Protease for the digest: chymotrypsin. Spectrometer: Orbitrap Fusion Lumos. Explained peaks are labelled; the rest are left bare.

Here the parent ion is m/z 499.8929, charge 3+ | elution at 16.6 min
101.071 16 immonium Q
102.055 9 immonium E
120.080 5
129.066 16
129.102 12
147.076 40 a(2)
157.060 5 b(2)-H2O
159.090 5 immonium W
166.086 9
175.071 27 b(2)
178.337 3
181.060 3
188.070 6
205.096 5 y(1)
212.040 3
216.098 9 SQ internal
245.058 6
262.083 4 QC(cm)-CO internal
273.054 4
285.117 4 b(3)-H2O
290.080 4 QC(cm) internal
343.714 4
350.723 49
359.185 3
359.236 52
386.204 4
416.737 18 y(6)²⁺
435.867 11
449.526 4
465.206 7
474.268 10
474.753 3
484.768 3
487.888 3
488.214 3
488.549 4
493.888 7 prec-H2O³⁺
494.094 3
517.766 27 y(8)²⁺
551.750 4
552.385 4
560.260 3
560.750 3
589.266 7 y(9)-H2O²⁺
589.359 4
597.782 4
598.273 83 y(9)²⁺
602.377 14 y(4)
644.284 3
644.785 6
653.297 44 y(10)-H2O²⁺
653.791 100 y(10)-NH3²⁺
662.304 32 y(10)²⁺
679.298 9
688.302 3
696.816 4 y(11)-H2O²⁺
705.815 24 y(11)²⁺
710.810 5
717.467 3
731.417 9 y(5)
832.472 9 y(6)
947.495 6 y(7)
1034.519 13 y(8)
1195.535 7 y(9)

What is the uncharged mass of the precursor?
The value is 1496.657 Da, the product of (m/z − 1.00728) and 3.

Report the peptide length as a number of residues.
12 amino acid residues.

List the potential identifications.
SSQC(cm)SN(deam)TEKRLW, secure

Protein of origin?
Semenogelin-2 (SEMG2, Q02383), residues 156 to 167.